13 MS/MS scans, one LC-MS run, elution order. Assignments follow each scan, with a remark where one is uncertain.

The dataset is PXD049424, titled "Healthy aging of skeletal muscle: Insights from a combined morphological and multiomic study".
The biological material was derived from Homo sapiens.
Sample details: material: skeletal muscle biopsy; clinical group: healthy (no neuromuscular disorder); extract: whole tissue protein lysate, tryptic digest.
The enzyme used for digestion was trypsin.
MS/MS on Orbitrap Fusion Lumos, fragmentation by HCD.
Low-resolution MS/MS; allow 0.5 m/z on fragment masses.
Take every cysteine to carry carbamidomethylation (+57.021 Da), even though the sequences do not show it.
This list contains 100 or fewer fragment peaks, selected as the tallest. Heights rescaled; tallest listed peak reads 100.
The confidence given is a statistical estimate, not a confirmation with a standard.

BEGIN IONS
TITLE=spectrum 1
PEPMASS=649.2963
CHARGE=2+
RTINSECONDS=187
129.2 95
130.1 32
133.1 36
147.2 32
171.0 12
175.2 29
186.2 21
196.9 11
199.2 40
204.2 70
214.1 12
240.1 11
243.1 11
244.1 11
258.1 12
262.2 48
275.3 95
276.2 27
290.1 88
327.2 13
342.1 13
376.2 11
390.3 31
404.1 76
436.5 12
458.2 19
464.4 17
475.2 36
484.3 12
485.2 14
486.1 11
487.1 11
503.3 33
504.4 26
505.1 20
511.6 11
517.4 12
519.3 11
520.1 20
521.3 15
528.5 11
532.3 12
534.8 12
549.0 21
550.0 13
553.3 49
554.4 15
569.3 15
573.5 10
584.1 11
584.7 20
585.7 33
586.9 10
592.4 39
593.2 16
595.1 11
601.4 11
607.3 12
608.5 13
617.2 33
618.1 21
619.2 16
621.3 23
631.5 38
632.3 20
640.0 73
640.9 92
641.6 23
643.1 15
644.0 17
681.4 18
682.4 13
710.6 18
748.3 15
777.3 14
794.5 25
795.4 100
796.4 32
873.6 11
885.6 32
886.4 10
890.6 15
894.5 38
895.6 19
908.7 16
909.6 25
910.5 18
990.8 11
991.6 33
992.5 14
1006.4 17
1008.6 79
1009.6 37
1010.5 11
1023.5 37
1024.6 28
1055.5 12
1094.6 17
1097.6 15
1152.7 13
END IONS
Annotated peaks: y1 147.2 | y2 204.2 | y3 275.3 | y4 390.3 | y5 553.3 | y6 681.4 | y7 795.4 | y8 894.5 | y9 1008.6 | y10++ 569.3 | b2 290.1 | b3 404.1 | b4 503.3 | b5 617.2 | b8 1023.5 | b9 1094.6 | y1-H2O 129.2 | y2-H2O 186.2 | b4-H2O 485.2 | b8-NH3 1006.4 | a1 133.1 | a2 262.2 | a3 376.2 | a4 475.2 | y5 isotope 554.4 | y7 isotope 796.4 | y8 isotope 895.6 | y9 isotope 1009.6 | b8 isotope 1024.6
Interpretation: CENVNKYDAGK
Estimated probability: 0.99
Share of listed intensity explained: 48%

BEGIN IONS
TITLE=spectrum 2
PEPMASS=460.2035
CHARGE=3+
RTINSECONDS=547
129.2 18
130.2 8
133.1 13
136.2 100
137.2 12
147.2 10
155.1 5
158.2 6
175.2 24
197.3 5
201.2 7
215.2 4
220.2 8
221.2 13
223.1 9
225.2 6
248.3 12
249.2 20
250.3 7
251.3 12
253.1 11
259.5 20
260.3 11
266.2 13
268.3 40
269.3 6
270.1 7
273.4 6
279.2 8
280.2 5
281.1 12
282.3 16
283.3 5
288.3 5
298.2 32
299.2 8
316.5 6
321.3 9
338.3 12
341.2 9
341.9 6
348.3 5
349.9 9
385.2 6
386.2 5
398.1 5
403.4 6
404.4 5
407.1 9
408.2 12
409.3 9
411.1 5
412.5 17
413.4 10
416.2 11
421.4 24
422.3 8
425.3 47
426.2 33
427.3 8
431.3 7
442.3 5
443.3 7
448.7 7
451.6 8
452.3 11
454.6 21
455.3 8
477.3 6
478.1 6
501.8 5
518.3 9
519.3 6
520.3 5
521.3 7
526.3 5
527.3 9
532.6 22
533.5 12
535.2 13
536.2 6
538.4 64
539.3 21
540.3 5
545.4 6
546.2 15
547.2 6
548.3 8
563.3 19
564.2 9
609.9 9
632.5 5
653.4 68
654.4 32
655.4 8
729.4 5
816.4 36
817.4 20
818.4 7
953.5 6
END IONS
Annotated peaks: y1 175.2 | y2 338.3 | y3 425.3 | y4 538.4 | y5 653.4 | y6 816.4 | y7 953.5 | y7++ 477.3 | y9++ 609.9 | b2 298.2 | b4 563.3 | b4++ 282.3 | b6++ 421.4 | y1-NH3 158.2 | y2-NH3 321.3 | b4-NH3 546.2 | a1 133.1 | a2 270.1 | a4 535.2 | b3-H2O or y3-NH3 408.2 | p-H2O+++ 454.6 | immonium Y 136.2 | y4 isotope 539.3 | b4-NH3 isotope 547.2 | b4 isotope 564.2 | y5 isotope 654.4 | y6 isotope 817.4
Interpretation: CHQHYDLSYR
Estimated probability: 0.99
Share of listed intensity explained: 49%

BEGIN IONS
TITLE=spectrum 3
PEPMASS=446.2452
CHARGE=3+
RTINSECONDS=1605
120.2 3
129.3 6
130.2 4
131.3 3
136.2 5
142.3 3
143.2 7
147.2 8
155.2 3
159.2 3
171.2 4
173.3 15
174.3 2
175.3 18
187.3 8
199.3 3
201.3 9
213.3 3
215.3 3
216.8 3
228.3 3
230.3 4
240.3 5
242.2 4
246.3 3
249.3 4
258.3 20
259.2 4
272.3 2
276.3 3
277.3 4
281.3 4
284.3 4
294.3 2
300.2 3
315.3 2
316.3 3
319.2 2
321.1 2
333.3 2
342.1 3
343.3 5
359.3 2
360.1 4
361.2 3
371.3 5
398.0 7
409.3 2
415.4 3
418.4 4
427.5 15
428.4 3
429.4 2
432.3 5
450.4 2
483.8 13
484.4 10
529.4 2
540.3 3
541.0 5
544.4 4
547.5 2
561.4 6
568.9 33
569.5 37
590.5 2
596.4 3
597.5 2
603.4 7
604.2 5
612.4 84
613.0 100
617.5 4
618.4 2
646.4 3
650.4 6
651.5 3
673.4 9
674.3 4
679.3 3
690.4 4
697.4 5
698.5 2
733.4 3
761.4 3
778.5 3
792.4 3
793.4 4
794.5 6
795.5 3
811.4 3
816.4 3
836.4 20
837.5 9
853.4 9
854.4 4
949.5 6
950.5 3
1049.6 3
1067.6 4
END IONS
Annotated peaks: y1 175.3 | y4 484.4 | y10++ 613.0 | b2 240.3 | b7 853.4 | b9 1049.6 | y7++ or b7++ 427.5 | y5 or b5 612.4 | b7-NH3 or y7-NH3 836.4 | b7 isotope 854.4
Interpretation: (pyro)-QQEDKLQPVLR
Estimated probability: 0.35
Could also be: EAVAICKGFLTK (confidence 0.15)
More than one sequence is compatible with the scan.

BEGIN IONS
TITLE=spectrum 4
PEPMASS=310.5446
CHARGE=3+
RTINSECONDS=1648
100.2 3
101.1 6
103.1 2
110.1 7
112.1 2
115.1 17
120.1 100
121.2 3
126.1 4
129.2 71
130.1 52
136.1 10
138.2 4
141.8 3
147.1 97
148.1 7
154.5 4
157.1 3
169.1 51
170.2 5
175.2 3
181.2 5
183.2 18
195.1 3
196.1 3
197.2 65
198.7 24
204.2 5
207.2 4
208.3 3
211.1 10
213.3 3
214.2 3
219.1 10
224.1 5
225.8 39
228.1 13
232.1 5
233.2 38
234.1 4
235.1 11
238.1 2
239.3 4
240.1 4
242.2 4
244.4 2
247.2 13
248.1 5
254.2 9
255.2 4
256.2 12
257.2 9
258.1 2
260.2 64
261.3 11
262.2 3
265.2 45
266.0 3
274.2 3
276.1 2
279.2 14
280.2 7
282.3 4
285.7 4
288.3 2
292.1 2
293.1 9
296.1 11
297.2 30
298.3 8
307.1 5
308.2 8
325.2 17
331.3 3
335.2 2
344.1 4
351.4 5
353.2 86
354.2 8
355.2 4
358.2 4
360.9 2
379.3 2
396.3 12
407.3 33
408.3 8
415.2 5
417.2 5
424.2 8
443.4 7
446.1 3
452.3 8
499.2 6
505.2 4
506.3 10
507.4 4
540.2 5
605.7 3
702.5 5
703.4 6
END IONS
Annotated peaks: y1 147.1 | y2 260.2 | y3 407.3 | y4 506.3 | y6 702.5 | b2 228.1 | b3 325.2 | b4 424.2 | y1-H2O 129.2 | b2-NH3 211.1 | b3-NH3 308.2 | a3 297.2 | immonium F 120.1 | y3 isotope 408.3 | y4 isotope 507.4
Interpretation: VKPVVFLK
Estimated probability: 0.98
Share of listed intensity explained: 37%

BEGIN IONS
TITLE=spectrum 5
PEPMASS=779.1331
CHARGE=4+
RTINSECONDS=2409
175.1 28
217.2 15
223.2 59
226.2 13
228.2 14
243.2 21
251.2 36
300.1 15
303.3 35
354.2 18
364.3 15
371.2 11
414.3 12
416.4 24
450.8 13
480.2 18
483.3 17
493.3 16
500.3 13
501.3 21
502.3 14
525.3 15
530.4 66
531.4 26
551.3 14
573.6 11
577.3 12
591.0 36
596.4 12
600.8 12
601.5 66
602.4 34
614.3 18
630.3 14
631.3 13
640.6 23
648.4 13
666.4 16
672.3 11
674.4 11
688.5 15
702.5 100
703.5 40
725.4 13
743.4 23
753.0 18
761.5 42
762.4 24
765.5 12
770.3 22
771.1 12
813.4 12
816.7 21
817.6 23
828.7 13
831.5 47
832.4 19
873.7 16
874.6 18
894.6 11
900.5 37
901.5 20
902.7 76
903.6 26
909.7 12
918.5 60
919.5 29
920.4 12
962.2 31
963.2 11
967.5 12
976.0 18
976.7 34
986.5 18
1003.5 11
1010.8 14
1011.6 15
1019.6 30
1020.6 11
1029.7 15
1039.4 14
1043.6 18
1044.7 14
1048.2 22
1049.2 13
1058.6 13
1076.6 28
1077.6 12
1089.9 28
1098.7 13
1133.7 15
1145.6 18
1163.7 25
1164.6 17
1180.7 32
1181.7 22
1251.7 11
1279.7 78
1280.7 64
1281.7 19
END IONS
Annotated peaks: y1 175.1 | y2 303.3 | y3 416.4 | y4 530.4 | y5 601.5 | y6 702.5 | y7 831.5 | y8 918.5 | y10 1076.6 | y11 1163.7 | b2 251.2 | b3 364.3 | b4 493.3 | b9 986.5 | b10 1043.6 | b11 1180.7 | b11++ 591.0 | b12 1279.7 | b12++ 640.6 | b14++ 753.0 | b17++ 902.7 | b18++ 976.0 | b20++ 1048.2 | b21++ 1098.7 | y10-H2O 1058.6 | y11-H2O 1145.6 | a2 223.2 | a12 1251.7 | b26+++ or y8-H2O 900.5 | y9 or b19++ 1019.6 | y4 isotope 531.4 | y5 isotope 602.4 | y6 isotope 703.5 | y7 isotope 832.4 | y8 isotope 919.5 | b10 isotope 1044.7 | y10 isotope 1077.6 | y11 isotope 1164.6 | b11 isotope 1181.7 | b12 isotope 1280.7
Interpretation: SYIEVSHGLGHVPQQNGFSGTSETANIQR
Estimated probability: 0.99
Share of listed intensity explained: 58%

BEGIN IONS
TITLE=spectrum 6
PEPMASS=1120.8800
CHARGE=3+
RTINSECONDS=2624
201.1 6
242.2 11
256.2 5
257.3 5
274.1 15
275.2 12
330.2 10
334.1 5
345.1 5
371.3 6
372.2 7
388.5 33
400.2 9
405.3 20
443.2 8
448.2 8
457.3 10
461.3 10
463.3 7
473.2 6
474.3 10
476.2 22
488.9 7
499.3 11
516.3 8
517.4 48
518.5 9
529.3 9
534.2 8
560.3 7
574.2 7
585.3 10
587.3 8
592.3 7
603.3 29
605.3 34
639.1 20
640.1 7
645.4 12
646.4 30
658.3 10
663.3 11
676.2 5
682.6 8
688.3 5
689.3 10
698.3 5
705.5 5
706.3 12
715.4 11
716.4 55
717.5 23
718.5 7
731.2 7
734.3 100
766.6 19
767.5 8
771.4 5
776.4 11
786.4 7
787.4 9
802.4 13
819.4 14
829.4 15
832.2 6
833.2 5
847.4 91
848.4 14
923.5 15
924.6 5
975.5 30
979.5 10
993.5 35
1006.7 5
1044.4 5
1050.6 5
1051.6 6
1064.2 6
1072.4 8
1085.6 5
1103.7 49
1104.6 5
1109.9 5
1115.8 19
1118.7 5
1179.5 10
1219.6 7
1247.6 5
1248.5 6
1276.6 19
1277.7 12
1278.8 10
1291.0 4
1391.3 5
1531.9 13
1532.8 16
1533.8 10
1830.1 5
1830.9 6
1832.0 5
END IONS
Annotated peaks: y4 457.3 | y6 658.3 | y7 715.4 | y9 923.5 | y10 1051.6 | y11 1179.5 | y12 1276.6 | y12++ 639.1 | y13++ 682.6 | y15 1531.9 | y15++ 766.6 | y25++ 1291.0 | b11 1118.7 | y9 isotope 924.6 | y12 isotope 1277.7
Interpretation: FSASSTLSSHITMSSSAFPASPKQHAGSNPGQR
Estimated probability: 0.90
Share of listed intensity explained: 12%

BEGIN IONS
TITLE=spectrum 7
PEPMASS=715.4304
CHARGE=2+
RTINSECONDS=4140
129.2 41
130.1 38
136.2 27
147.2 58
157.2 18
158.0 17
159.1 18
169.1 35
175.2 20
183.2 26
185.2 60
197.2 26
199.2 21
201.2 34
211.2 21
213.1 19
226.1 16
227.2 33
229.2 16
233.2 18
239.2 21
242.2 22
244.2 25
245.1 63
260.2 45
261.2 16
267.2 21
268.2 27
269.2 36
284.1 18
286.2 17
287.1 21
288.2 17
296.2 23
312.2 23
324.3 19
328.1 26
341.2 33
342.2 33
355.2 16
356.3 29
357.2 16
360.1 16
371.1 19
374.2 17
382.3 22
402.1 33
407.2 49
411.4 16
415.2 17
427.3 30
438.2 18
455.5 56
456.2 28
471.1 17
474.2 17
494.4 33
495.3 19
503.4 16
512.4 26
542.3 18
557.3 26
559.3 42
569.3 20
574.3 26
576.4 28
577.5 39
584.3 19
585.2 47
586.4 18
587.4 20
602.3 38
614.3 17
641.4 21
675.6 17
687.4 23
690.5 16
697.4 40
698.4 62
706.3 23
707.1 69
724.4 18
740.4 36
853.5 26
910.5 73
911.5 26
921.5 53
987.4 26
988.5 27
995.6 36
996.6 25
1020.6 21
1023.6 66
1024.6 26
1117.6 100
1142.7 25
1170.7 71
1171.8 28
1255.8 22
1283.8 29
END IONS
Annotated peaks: y1 147.2 | y2 260.2 | y3 407.2 | y5 577.5 | y6 690.5 | b6 641.4 | b7 740.4 | b8 853.5 | b8++ 427.3 | b9 910.5 | b10 1023.6 | b11 1170.7 | b12 1283.8 | y2-H2O 242.2 | y4-NH3 503.4 | y5-H2O 559.3 | b2-H2O 267.2 | b2-NH3 268.2 | b3-H2O 382.3 | a5 542.3 | a11 1142.7 | a12 1255.8 | p-H2O++ 706.3 | b9 isotope 911.5 | b10 isotope 1024.6 | b11 isotope 1171.8
Interpretation: QRDGIAVIGIFLK
Estimated probability: 0.90
Could also be: RQDGIAVIGIFLK (confidence 0.10)
Two adjacent residues could be the other way round.
Share of listed intensity explained: 30%

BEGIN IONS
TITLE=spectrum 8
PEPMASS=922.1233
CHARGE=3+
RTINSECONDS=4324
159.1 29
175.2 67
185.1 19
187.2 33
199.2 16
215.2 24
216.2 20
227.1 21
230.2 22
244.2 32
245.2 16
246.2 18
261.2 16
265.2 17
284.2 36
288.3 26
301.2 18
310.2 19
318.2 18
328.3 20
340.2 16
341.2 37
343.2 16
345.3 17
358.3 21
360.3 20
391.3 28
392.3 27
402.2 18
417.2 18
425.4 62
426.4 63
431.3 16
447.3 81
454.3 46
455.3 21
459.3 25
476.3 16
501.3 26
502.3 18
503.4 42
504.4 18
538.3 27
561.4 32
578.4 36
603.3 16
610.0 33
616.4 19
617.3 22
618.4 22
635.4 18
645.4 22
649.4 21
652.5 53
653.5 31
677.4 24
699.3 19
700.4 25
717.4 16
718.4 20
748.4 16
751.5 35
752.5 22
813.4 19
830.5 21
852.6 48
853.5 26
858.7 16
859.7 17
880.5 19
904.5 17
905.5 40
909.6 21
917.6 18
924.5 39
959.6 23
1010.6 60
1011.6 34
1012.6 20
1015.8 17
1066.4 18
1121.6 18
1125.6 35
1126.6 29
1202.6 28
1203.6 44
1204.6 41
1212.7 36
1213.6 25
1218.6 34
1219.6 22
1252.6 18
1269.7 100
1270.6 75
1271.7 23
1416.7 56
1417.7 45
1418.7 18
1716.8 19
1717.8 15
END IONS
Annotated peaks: y1 175.2 | y2 288.3 | y3 425.4 | y4 538.3 | y5 652.5 | y6 751.5 | y7 852.6 | y9 1010.6 | y10 1125.6 | y11 1212.7 | y12 1269.7 | y13 1416.7 | y16 1716.8 | y19++ 1015.8 | y19+++ 677.4 | y20++ 1066.4 | b2 244.2 | b3 301.2 | b4 358.3 | b14++ 748.4 | b2-NH3 227.1 | b4-H2O 340.2 | b4-NH3 341.2 | b6-H2O 616.4 | b6-NH3 617.3 | b7-H2O 717.4 | b12-NH3 1202.6 | y5-NH3 or y12++ 635.4 | y15++ or b8-H2O 830.5 | y6 isotope 752.5 | y7 isotope 853.5 | y9 isotope 1011.6 | y10 isotope 1126.6 | y11 isotope 1213.6 | y12 isotope 1270.6 | y13 isotope 1417.7 | y16 isotope 1717.8
Interpretation: QDGGLYTLSLGNEFGSDSATVNIHIR
Estimated probability: 0.99
Share of listed intensity explained: 44%

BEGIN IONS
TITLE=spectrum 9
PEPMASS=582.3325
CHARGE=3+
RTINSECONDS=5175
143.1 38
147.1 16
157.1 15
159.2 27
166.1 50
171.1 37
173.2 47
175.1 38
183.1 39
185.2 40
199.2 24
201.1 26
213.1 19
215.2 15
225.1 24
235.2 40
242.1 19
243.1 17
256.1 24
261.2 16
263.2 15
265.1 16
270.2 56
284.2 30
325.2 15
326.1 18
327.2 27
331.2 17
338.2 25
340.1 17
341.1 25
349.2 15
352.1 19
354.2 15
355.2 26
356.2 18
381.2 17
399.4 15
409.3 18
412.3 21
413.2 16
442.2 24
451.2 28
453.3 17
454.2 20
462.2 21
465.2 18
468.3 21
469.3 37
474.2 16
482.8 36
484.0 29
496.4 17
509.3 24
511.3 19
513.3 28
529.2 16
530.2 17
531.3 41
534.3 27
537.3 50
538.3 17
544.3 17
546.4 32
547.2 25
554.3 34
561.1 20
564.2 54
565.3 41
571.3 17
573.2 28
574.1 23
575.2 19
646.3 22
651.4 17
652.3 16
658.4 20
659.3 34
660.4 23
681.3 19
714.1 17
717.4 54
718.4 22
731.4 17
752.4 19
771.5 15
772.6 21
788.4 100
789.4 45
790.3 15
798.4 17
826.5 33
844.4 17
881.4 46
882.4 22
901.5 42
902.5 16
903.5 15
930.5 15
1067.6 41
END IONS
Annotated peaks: y1 147.1 | y3 331.2 | y3++ 166.1 | y5 531.3 | y6 646.3 | y7 717.4 | y8 788.4 | y9 901.5 | y9++ 451.2 | b2 171.1 | b3 270.2 | b5 454.2 | b7 731.4 | y2-NH3 201.1 | y5-H2O 513.3 | a2 143.1 | b8 or y16++ 844.4 | y7 isotope 718.4 | y8 isotope 789.4 | y9 isotope 902.5
Interpretation: GLVIAYNLLAADAELAK
Estimated probability: 0.99
Share of listed intensity explained: 27%

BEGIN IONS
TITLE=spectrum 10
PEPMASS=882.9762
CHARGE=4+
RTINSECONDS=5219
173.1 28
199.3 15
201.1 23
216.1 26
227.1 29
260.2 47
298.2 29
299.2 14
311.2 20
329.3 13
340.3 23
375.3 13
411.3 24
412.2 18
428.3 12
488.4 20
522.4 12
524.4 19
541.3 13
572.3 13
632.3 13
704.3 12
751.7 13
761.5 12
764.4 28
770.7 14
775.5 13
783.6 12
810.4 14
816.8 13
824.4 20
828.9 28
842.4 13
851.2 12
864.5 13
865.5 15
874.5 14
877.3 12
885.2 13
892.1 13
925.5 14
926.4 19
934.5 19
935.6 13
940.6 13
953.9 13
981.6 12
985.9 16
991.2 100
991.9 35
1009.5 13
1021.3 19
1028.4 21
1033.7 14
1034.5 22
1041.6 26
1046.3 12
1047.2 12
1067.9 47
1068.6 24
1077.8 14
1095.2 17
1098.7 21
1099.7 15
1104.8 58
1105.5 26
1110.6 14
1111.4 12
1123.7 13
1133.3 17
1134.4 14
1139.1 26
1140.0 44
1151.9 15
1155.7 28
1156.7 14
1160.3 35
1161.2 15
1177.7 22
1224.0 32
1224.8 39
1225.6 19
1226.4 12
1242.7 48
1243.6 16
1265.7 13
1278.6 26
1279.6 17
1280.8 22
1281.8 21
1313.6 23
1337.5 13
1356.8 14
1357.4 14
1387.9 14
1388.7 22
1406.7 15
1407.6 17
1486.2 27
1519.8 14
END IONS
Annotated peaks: y2 260.2 | y3 375.3 | y4 488.4 | y6 764.4 | y8 934.5 | y11 1278.6 | y12 1406.7 | y13 1519.8 | y17++ 981.6 | y20++ 1160.3 | y21++ 1224.0 | y22++ 1280.8 | y23++ 1337.5 | y24++ 1387.9 | y26+++ 991.2 | y28+++ 1067.9 | b2 201.1 | b3 329.3 | y12-H2O 1388.7 | b3-H2O 311.2 | b5-H2O 541.3 | a2 173.1 | y8 isotope 935.6 | y11 isotope 1279.6
Interpretation: LSQTEPVTLIKDIENQTVLKDNDAVFEIDIK
Estimated probability: 0.99
Share of listed intensity explained: 30%

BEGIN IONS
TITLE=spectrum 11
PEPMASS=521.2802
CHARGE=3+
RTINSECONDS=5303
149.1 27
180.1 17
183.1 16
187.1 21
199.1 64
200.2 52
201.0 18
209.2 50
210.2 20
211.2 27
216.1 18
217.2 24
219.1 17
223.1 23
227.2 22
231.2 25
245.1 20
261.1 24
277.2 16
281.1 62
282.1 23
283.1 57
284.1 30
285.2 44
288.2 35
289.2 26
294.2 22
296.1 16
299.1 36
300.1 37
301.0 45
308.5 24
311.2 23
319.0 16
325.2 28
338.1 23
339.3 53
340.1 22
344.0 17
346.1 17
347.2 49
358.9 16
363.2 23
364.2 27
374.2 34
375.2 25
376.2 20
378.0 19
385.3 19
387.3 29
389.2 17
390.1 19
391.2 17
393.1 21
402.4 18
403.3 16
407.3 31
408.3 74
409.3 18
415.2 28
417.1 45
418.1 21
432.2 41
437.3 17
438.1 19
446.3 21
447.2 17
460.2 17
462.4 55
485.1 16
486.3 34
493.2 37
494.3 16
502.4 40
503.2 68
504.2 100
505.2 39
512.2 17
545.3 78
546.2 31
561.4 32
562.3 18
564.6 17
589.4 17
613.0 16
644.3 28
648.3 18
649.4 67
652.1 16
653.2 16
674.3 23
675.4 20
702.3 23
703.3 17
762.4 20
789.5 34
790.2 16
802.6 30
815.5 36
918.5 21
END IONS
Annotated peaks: y3 347.2 | y4 462.4 | y5 561.4 | y6 674.3 | y7 789.5 | y8 918.5 | b2 285.2 | b3 432.2 | b4 545.3 | b5 644.3 | b6++ 387.3 | b4 isotope 546.2
Interpretation: HFFLVEDLVDSLK
Estimated probability: 0.99
Share of listed intensity explained: 16%

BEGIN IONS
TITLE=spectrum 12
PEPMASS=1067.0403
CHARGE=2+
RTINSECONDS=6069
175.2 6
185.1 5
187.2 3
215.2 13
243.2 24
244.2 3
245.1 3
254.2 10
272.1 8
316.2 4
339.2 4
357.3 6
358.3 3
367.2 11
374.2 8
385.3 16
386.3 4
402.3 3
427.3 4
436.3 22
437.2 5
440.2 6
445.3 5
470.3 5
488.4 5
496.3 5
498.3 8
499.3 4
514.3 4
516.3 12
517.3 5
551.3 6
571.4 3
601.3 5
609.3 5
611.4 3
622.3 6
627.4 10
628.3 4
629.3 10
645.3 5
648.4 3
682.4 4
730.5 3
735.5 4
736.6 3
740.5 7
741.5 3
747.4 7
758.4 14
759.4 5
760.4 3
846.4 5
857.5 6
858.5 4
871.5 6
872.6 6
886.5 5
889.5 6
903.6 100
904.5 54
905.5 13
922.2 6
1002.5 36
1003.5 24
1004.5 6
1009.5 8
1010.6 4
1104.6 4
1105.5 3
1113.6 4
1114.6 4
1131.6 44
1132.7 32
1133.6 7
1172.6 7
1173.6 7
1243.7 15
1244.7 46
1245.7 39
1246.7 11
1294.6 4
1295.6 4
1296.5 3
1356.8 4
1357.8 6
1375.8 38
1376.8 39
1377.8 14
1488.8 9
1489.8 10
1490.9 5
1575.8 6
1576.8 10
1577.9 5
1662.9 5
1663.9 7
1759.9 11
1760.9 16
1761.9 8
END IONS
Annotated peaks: y1 175.2 | y3 436.3 | y4 551.3 | y5 622.3 | y6 735.5 | y8 903.6 | y9 1002.5 | y10 1131.6 | y11 1244.7 | y12 1375.8 | y13 1488.8 | y14 1575.8 | y15 1662.9 | y16 1759.9 | b2 243.2 | b3 374.2 | b6 645.3 | b7 758.4 | b8 889.5 | y2-NH3 272.1 | y8-NH3 886.5 | y12-H2O 1357.8 | b6-H2O 627.4 | b7-H2O 740.5 | b8-H2O 871.5 | a2 215.2 | a7 730.5 | y3 isotope 437.2 | b7-H2O isotope 741.5 | b7 isotope 759.4 | y8 isotope 904.5 | y9 isotope 1003.5 | y10 isotope 1132.7 | y11 isotope 1245.7 | y12 isotope 1376.8 | y13 isotope 1489.8
Interpretation: LEMPSSLMLEVPALADFNR
Estimated probability: 0.99
Share of listed intensity explained: 63%

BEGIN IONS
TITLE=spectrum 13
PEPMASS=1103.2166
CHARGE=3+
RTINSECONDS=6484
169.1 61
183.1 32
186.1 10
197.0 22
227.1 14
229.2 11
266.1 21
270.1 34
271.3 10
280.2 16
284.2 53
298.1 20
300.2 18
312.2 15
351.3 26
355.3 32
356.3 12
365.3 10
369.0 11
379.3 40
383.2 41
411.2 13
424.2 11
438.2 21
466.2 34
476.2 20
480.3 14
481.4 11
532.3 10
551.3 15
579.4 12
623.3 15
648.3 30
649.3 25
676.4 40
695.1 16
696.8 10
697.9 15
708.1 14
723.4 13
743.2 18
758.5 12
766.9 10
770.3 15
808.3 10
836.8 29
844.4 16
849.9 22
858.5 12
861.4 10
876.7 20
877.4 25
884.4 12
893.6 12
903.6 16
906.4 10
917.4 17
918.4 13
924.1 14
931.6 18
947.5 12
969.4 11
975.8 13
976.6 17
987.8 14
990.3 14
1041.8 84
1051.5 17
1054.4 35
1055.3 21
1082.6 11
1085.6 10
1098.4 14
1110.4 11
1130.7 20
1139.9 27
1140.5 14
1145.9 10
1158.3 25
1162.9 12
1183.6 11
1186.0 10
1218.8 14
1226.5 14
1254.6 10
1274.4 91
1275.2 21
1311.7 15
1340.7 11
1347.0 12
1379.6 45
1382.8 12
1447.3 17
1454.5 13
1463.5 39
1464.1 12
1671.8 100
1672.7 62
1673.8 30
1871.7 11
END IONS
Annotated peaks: y4 476.2 | y5 623.3 | y5++ 312.2 | y6 770.3 | y7 917.4 | y8 1054.4 | y9 1183.6 | y11++ 723.4 | y13 1671.8 | y17++ 1041.8 | y22++ 1274.4 | y22+++ 849.9 | y24++ 1379.6 | y26++ 1463.5 | b3 284.2 | b4 383.2 | b5 480.3 | b6 551.3 | b7 648.3 | b13 1226.5 | y19-H2O++ 1130.7 | b2-H2O 169.1 | b3-H2O 266.1 | b18-H2O++ or b9 858.5 | y8 isotope 1055.3 | y13 isotope 1672.7
Interpretation: ADPVPAPIPGDPVPISIPEVYEHFFFGEDR
Estimated probability: 0.99
Share of listed intensity explained: 42%